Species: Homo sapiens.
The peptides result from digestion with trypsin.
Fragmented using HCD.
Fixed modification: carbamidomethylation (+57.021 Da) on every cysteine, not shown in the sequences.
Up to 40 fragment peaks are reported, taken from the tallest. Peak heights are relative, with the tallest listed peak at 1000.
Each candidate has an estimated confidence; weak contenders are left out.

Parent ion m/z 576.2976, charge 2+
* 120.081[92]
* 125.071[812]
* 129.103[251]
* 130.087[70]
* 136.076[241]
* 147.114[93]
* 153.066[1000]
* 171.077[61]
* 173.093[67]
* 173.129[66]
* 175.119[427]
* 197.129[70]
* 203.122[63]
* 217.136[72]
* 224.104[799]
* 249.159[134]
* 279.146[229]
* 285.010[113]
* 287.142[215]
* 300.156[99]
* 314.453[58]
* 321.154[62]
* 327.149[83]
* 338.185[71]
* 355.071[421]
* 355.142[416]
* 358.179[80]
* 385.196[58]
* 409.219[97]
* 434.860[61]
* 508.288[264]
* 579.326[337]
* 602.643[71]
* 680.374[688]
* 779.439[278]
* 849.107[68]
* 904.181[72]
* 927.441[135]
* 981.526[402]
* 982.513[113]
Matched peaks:
immonium Y 136.076
b2-18 153.066
b2 171.077
TA internal 173.093
y1 175.119
b3-18 224.104
y2-17 321.154
y2 338.185
b4-18 355.142
y3 409.219
y4 508.288
y5 579.326
y6 680.374
y7 779.439
y9 981.526
Suggested sequence: [Acetyl]-GAAMVTAVAYR - firm, 99%
Precursor error: +0.1 ppm
Share of listed intensity explained: 59%
Residues whose order the peaks leave open: G1-A2, A3-M4